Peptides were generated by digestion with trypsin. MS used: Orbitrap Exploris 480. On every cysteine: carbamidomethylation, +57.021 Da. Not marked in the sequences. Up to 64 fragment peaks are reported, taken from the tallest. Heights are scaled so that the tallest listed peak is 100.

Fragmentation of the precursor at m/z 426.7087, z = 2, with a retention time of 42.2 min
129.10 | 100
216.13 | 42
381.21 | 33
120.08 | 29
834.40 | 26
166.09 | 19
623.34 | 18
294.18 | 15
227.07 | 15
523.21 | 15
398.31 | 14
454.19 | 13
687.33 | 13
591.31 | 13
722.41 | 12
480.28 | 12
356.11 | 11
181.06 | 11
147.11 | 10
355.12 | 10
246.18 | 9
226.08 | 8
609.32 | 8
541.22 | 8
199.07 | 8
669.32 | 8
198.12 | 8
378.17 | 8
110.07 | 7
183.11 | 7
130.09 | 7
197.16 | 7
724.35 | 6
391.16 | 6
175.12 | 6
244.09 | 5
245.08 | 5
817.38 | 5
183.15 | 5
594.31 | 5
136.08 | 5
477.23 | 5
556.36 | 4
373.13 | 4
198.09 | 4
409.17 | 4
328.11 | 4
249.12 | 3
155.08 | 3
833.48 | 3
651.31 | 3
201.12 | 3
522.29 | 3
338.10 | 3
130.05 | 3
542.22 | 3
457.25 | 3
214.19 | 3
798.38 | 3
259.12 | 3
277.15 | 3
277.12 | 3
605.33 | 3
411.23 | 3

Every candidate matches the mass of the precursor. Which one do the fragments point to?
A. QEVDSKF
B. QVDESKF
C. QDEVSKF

Option C. Matched fragment ions of the b and y series: 5 for A, 5 for B and 9 for C.

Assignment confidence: confident
Peak assignments: Imm-F = 120.08; y1+ = 166.09; b2-H2O+ = 226.08; b2-NH3+ = 227.07; b2+ = 244.09; y2-NH3+ = 277.15; y2+ = 294.18; b3-H2O+ = 355.12; b3-NH3+ = 356.11; b3+ = 373.13; y3+ = 381.21; b4-H2O+ = 454.19; y4+ = 480.28; b5-H2O+ = 541.22; y5-H2O+ = 591.31; y5+ = 609.32; b6-H2O+ = 669.32; b6+ = 687.33; y6+ = 724.35